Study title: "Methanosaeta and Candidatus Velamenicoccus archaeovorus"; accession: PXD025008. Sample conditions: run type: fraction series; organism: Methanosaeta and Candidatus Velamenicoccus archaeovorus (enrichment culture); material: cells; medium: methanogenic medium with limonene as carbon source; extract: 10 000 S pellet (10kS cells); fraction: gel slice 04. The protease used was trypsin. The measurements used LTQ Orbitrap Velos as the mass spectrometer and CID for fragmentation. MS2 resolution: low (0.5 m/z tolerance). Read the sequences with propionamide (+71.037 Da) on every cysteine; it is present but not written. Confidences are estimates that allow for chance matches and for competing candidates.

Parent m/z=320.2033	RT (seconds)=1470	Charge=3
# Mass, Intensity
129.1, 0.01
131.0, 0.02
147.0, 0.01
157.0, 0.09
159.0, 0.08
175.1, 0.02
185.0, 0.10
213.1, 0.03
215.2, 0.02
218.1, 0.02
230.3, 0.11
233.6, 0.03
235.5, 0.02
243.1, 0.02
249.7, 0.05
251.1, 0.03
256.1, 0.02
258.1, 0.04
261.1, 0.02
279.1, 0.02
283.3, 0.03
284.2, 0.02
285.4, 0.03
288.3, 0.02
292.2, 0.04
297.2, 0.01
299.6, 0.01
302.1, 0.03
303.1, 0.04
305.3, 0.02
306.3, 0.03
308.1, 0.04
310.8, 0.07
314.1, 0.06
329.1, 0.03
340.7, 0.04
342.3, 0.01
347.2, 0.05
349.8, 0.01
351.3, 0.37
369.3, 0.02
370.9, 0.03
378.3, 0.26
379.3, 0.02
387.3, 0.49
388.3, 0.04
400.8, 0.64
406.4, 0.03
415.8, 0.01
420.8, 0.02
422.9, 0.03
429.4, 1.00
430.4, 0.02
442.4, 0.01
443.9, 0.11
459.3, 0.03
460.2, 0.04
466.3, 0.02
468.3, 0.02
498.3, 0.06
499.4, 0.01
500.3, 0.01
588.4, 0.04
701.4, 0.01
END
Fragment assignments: 459.3 y4, 230.3 y4^2, 588.4 y5, 351.3 y6^2, 400.8 y7^2, 429.4 y8^2, 159.0 b2, 258.1 b3
Suggested sequence: TGVIEALKK
Reliability: 99%
Mods: none | Chemical formula: C43H79N11O13 | Theoretical neutral mass: 957.5859 Da | Share of listed intensity explained: 49% | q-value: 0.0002 | Measured neutral mass: 957.588 Da